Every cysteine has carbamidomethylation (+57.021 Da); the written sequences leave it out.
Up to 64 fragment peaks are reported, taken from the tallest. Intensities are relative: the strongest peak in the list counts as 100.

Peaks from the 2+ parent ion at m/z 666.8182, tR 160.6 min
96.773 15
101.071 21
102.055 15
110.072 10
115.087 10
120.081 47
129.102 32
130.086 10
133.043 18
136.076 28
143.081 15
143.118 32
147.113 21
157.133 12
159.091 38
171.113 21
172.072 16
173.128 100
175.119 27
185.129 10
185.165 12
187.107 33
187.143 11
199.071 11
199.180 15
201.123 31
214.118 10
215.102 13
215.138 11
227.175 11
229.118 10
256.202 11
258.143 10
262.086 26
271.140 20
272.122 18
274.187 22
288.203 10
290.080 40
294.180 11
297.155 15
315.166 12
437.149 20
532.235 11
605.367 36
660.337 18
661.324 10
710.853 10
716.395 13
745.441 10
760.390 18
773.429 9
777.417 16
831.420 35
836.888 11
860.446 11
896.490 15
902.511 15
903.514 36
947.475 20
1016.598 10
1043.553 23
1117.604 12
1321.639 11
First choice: CEFYQPLTFK (0.99)
Molecular formula: C63H89N13O17S | Theoretical neutral mass: 1331.6220 Da | Share of listed intensity explained: 30% | Cleavages seen: 5 of 9 | Stretches of unproven order: C1-E2, Y4-Q5, P6-T8
Peak labels:
* 120.081 = Imm-F
* 290.080 = b2
* 605.367 = y5
* 129.102 = y1-18
* 136.076 = Imm-Y
* 262.086 = a2
* 1043.553 = y8
* 147.113 = y1
* 101.071 = Imm-Q
* 437.149 = b3
* 133.043 = a1
* 896.490 = y7
* 102.055 = Imm-E
* 716.395 = y6-17
* 294.180 = y2
* 130.086 = y1-17

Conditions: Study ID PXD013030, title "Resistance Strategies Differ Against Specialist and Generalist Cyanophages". Experimental condition: organism: Synechococcus; treatment: cyanophage infection. Digested with trypsin. Instrument = Q Exactive; fragmentation = HCD.